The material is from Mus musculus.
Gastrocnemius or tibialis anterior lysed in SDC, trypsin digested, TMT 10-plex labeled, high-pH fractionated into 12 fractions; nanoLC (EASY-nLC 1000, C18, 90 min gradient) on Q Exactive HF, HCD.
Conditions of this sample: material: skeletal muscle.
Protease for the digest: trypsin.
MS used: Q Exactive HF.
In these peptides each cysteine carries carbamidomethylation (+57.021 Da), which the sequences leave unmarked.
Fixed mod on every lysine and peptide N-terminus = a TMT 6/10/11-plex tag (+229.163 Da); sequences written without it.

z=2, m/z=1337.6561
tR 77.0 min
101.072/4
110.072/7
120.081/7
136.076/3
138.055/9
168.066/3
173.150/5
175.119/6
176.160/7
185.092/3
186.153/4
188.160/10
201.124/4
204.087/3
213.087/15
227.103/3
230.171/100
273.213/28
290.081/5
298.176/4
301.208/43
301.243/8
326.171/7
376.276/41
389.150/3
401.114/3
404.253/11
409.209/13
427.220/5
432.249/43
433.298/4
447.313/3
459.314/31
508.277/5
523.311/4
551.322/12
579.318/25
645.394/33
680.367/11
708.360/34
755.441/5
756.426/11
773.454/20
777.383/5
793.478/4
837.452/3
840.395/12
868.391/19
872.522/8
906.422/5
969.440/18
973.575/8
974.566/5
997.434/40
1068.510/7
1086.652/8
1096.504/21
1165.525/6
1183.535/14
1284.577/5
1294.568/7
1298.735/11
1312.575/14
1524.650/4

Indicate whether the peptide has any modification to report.
Affirmative: oxidation on M17.

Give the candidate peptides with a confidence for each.
AMFECEVSEPDITVQWM(ox)K [almost certain, 99%]

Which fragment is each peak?
- immonium Q, 101.07
- immonium F, 120.08
- internal-PD-CO, 185.09
- internal-TV, 201.12
- internal-PD, 213.09
- internal-EP, 227.10
- tag ion, 230.17
- a1, 273.21
- internal-EC, 290.08
- b1, 301.21
- internal-PDI, 326.17
- y1, 376.28
- internal-CEV, 389.15
- a2, 404.25
- internal-PDIT, 427.22
- b2, 432.25
- y2-CH4SO, 459.31
- y2, 523.31
- a3, 551.32
- b3, 579.32
- y3-CH4SO, 645.39
- a4, 680.37
- b4, 708.36
- y4-CH4SO, 773.45
- y4, 837.45
- a5, 840.40
- b5, 868.39
- y5-CH4SO, 872.52
- a6, 969.44
- y6-CH4SO, 973.58
- b6, 997.43
- a7, 1068.51
- y7-CH4SO, 1086.65
- b7, 1096.50
- b8-H2O, 1165.53
- b8, 1183.54
- a9, 1284.58
- b9-H2O, 1294.57
- y9-CH4SO, 1298.74
- b9, 1312.58
- b11, 1524.65

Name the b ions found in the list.
b1, b2, b3, b4, b5, b6, b7, b8, b9 and b11.